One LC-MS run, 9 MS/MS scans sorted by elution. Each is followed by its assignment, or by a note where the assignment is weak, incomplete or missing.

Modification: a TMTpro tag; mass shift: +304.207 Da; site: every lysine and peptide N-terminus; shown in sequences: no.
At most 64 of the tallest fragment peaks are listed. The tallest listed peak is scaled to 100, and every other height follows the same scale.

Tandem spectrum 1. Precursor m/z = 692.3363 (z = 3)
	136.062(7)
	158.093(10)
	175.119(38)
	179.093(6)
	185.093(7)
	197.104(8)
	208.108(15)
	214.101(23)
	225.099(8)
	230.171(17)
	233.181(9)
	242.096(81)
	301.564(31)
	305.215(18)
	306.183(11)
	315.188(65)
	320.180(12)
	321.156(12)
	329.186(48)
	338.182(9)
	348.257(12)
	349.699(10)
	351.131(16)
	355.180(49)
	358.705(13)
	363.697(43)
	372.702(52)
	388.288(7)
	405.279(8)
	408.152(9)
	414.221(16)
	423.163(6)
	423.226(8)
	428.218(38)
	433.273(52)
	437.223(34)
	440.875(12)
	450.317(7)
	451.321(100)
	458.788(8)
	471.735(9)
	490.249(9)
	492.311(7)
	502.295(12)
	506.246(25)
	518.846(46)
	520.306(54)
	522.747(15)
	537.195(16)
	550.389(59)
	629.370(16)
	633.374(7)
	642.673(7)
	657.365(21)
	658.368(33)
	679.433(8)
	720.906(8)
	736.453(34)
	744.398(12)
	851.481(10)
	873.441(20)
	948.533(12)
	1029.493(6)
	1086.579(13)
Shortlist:
  QSHSES[Phospho]SPDGEVK, fair, 75%
  QSHSESS[Phospho]PDGEVK, speculative, 25%
Taxon: Mus musculus
Fragment assignments (first sequence):
  185.093 SP internal
  197.104 SH-CO internal
  225.099 SH internal
  305.215 cleaved tag
  320.180 b3-H2O++
  329.186 b3++
  363.697 b4-H2O++
  372.702 b4++
  405.279 a1+
  428.218 b5-H2O++
  433.273 b1+
  437.223 b5++
  451.321 y1+
  471.735 b6-H3PO4++
  492.311 a2+
  502.295 b2-H2O+
  520.306 b2+
  550.389 y2+
  629.370 a3+
  657.365 b3+
  679.433 y3+
  736.453 y4+
  744.398 b4+
  851.481 y5+
  873.441 b5+
  948.533 y6+
  1029.493 b7-H3PO4+

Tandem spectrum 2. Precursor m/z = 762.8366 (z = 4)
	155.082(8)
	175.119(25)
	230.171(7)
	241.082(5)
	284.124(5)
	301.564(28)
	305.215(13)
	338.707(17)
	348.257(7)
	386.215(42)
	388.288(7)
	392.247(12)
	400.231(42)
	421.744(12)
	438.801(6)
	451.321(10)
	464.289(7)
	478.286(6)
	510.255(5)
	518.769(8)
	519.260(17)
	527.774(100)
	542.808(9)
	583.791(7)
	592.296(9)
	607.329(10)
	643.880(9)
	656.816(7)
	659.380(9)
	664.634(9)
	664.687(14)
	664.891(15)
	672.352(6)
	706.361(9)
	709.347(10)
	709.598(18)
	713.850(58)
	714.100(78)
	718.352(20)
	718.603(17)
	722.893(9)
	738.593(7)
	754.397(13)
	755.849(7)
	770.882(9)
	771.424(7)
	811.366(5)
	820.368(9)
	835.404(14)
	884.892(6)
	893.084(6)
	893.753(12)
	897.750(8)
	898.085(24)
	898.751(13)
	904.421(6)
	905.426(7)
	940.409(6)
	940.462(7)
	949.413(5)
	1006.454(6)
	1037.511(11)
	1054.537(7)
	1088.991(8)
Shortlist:
  SQRPS[Phospho]LEEES[Phospho]EEEPGEGGTRPGAR, firm, 99%
Cleavages seen: 9 of 23
Taxon: Mus musculus
Fragment assignments:
  155.082 PG internal
  175.119 y1+
  284.124 EPG internal
  305.215 cleaved tag
  338.707 b3++
  386.215 y8++
  392.247 b1+
  400.231 y4+
  421.744 b5-H3PO4++
  478.286 b6-H3PO4++
  519.260 y11-NH3++
  527.774 y11++
  542.808 b7-H3PO4++
  592.296 y12++
  607.329 b8-H3PO4++
  656.816 y13++
  659.380 b3-NH3+
  754.397 y8-NH3+
  755.849 y15-H3PO4++
  771.424 y8+
  820.368 y16-H3PO4++
  884.892 y17-H3PO4++
  940.462 b5+
  949.413 y18-H3PO4++
  1037.511 y11-NH3+
  1054.537 y11+

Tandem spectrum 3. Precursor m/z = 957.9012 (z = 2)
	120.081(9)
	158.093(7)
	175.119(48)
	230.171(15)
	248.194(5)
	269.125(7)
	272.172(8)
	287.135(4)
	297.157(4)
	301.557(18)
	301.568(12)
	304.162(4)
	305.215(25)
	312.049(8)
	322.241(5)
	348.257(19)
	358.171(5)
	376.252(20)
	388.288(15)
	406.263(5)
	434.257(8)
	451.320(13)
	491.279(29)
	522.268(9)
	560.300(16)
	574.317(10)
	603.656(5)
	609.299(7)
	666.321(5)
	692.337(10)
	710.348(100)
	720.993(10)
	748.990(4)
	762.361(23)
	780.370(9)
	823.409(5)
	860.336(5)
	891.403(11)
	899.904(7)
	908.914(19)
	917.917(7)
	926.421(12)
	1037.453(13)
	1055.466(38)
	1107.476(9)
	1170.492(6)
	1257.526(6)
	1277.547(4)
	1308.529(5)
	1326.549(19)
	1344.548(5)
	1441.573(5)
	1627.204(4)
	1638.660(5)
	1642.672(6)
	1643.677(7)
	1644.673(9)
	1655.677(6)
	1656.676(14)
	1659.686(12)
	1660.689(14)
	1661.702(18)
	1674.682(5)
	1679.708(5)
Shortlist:
  ADS[Phospho]SDETDTSFAER, firm, 98%
Cleavages seen: 11 of 13
Taxon: Mus musculus
Fragment assignments:
  120.081 imm(F)
  158.093 y1-NH3+
  175.119 y1+
  287.135 y2-NH3+
  304.162 y2+
  305.215 cleaved tag
  348.257 a1+
  358.171 y3-NH3+
  376.252 b1+
  491.279 b2+
  522.268 y4+
  560.300 b3-H3PO4+
  609.299 y5+
  692.337 y6-H2O+
  710.348 y6+
  762.361 b5-H3PO4+
  860.336 b5+
  891.403 b6-H3PO4+
  908.914 prec-H3PO4++
  926.421 y8+
  1037.453 y9-H2O+
  1055.466 y9+
  1107.476 b8-H3PO4+
  1170.492 y10+
  1257.526 y11+
  1326.549 y12-H3PO4+
  1441.573 y13-H3PO4+

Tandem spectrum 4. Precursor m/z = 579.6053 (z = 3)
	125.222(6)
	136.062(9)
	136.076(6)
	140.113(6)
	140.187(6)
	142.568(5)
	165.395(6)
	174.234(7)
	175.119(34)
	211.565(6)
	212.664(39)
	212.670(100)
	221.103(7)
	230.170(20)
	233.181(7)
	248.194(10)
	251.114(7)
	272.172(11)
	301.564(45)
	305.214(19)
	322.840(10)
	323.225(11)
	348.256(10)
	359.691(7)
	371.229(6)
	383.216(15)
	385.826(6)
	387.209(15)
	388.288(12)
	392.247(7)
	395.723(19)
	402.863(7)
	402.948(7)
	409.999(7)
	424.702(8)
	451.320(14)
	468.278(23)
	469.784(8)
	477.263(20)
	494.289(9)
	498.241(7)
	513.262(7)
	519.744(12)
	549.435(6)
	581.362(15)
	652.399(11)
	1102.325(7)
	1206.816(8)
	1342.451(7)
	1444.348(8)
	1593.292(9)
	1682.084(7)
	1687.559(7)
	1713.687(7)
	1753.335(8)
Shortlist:
  YLATAS[Phospho]TM[Oxidation]DHAR, tentative, 40%
  YLAT[Phospho]ASTM[Oxidation]DHAR, speculative, 35%
  YLATAST[Phospho]M[Oxidation]DHAR, speculative, 25%
Taxon: Mus musculus
Fragment assignments (first sequence):
  136.076 imm(Y)
  175.119 y1+
  305.214 cleaved tag
  383.216 y3+
  468.278 b1+
  498.241 y4+
  581.362 b2+
  652.399 b3+

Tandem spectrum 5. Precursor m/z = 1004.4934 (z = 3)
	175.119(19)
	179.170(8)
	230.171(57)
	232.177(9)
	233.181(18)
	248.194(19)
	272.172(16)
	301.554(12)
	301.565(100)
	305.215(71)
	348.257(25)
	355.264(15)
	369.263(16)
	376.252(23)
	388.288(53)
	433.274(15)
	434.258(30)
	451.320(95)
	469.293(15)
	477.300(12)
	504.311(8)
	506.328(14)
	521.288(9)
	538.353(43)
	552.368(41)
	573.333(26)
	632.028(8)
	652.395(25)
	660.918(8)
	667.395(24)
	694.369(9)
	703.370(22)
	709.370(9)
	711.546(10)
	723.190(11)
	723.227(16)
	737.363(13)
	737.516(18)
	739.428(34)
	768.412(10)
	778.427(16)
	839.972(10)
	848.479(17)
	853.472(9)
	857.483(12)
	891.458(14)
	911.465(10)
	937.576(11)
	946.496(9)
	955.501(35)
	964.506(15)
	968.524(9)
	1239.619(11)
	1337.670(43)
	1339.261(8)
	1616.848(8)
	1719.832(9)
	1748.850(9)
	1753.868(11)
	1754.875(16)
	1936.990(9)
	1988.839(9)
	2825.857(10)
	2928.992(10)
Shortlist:
  KMS[Phospho]GGSTM[Oxidation]SSGGGNTNNSNSK, fair, 75%
Fragment assignments:
  305.215 cleaved tag
  369.263 b1++
  451.320 y1+
  469.293 b3-H3PO4++
  538.353 y2+
  652.395 y3+
  737.516 b1+
  739.428 y4+
  853.472 y5+
  937.576 b3-H3PO4+
  1239.619 y9+
  1337.670 b7+

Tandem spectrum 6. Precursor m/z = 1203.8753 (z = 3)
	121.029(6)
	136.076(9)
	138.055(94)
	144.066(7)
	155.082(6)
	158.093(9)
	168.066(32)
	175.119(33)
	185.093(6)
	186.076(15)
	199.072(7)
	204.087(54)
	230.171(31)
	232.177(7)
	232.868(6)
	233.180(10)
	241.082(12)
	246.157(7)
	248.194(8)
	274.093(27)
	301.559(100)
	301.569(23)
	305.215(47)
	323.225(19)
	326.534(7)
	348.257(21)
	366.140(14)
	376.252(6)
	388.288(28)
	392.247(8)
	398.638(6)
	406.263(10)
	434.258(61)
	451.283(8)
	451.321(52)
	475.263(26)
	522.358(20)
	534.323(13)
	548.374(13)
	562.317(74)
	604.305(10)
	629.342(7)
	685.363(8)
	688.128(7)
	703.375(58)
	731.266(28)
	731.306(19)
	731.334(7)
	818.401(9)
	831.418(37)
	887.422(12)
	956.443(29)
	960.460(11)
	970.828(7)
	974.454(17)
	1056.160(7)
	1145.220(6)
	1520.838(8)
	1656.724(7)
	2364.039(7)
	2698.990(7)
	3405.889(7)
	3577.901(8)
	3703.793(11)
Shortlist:
  EQPGDEYS[Phospho]EEEESVLKSS[Phospho]DVEQTAR, speculative, 30%
  EQPGDEY[Phospho]SEEEESVLKSS[Phospho]DVEQTAR, speculative, 25%
  EQPGDEYSEEEES[Phospho]VLKSS[Phospho]DVEQTAR, speculative, 20%
  EQPGDEYS[Phospho]EEEESVLKS[Phospho]SDVEQTAR, speculative, 5%
Taxon: Mus musculus
Fragment assignments (first sequence):
  136.076 imm(Y)
  158.093 y1-NH3+
  175.119 y1+
  246.157 y2+
  305.215 cleaved tag
  406.263 a1+
  434.258 b1+
  475.263 y4+
  534.323 a2+
  562.317 b2+
  604.305 y5+
  685.363 y6-H2O+
  703.375 y6+
  818.401 y7+
  831.418 b5+
  887.422 y8-H3PO4+
  960.460 b6+
  974.454 y9-H3PO4+

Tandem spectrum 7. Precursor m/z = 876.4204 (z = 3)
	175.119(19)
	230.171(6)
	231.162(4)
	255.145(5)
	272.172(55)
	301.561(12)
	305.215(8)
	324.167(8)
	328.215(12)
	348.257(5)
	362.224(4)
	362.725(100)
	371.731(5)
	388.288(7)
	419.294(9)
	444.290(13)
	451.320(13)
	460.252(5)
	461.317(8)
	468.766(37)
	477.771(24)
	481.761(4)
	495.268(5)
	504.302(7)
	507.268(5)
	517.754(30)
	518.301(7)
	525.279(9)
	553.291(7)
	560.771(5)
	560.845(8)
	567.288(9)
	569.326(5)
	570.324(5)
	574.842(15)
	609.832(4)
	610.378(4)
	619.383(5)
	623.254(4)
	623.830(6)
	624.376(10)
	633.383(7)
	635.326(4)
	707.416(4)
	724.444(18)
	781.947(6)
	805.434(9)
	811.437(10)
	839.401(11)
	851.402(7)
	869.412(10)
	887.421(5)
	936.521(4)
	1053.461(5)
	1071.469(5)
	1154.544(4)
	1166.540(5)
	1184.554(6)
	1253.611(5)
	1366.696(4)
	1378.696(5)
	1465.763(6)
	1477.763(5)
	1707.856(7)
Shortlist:
  RPPS[Phospho]PDVIVLSDSEQPSS[Phospho]PR, good, 95%
  RPPS[Phospho]PDVIVLSDSEQPS[Phospho]SPR, speculative, 5%
Cleavages seen: 8 of 19
Taxon: Mus musculus
Fragment assignments (first sequence):
  175.119 y1+
  231.162 b1++
  255.145 y2-NH3+
  272.172 y2+
  305.215 cleaved tag
  328.215 b3++
  362.725 b4-H3PO4++
  461.317 b1+
  468.766 b6-H3PO4++
  517.754 b6++
  518.301 b7-H3PO4++
  525.279 y5-H3PO4+
  567.288 b7++
  574.842 b8-H3PO4++
  623.254 y5+
  623.830 b8++
  624.376 b9-H3PO4++
  724.444 b4-H3PO4+
  781.947 b12-H3PO4++
  869.412 y8-H3PO4+
  936.521 b6-H3PO4+
  1071.469 y10-H3PO4+
  1184.554 y11-H3PO4+
  1707.856 y16-H3PO4+

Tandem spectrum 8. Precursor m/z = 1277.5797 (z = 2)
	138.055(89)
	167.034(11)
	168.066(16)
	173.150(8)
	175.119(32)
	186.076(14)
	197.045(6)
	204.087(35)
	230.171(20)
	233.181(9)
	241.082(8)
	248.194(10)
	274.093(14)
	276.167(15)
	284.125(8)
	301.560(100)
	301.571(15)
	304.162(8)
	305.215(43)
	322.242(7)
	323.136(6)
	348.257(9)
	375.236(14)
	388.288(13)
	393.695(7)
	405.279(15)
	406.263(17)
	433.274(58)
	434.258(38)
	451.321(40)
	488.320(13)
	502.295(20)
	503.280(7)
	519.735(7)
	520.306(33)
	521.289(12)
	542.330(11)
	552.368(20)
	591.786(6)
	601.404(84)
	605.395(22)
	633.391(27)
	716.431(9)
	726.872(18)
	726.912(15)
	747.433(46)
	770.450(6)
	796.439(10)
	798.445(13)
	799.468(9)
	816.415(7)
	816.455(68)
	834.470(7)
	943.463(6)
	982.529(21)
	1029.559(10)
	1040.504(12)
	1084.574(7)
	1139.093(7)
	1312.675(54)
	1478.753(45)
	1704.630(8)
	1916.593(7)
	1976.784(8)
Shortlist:
  QSLNS[Phospho]PS[Phospho]PGETEM[Oxidation]DLLVTR, tentative, 45%
  QSLNSPS[Phospho]PGET[Phospho]EM[Oxidation]DLLVTR, tentative, 40%
  QSLNS[Phospho]PSPGET[Phospho]EM[Oxidation]DLLVTR, speculative, 15%
Fragment assignments (first sequence):
  175.119 y1+
  276.167 y2+
  284.125 PGE internal
  305.215 cleaved tag
  375.236 y3+
  405.279 a1+
  433.274 b1+
  488.320 y4+
  502.295 b2-H2O+
  503.280 b2-NH3+
  520.306 b2+
  601.404 y5+
  605.395 a3+
  633.391 b3+
  716.431 y6+
  747.433 b4+
  799.468 y7-CH4SO+
  816.455 b5-H3PO4+
  1029.559 y9-CH4SO+
  1312.675 y12-CH4SO+

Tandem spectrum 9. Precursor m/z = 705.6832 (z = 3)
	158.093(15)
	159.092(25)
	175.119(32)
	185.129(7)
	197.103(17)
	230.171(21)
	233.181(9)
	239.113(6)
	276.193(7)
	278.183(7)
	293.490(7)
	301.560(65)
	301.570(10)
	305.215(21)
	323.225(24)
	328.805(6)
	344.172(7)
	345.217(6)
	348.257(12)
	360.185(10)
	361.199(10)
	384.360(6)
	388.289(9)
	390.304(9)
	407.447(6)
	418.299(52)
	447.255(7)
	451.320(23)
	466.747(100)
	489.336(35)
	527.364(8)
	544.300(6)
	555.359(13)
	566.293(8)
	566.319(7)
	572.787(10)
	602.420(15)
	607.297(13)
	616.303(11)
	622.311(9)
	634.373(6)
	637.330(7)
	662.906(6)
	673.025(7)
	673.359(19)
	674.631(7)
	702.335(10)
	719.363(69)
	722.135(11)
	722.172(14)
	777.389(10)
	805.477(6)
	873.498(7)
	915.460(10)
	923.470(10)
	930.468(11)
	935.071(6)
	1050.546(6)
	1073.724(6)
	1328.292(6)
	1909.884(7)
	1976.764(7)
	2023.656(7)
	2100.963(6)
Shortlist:
  LALSDS[Phospho]PDGRPGGFWR, good, 85%
  LALS[Phospho]DSPDGRPGGFWR, speculative, 15%
Cleavages seen: 9 of 15
Taxon: Mus musculus
Fragment assignments (first sequence):
  158.093 y1-NH3+
  159.092 imm(W)
  175.119 y1+
  185.129 AL internal
  305.215 cleaved tag
  344.172 y2-NH3+
  360.185 y6++
  361.199 y2+
  390.304 a1+
  418.299 b1+
  466.747 y8++
  489.336 b2+
  572.787 y10++
  602.420 b3+
  607.297 y11-H3PO4++
  622.311 y5+
  673.025 prec-H3PO4+++
  702.335 y6-NH3+
  719.363 y6+
  873.498 b6-H3PO4+
  915.460 y8-NH3+

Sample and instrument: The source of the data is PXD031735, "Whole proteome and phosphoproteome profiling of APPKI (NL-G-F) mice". Biological source: Mus musculus. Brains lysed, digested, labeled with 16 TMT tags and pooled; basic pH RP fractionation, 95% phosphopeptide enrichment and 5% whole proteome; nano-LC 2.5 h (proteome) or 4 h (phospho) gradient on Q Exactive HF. Experimental condition: material: brain. The peptides come from proteins digested with trypsin. Instrument: Q Exactive HF, HCD.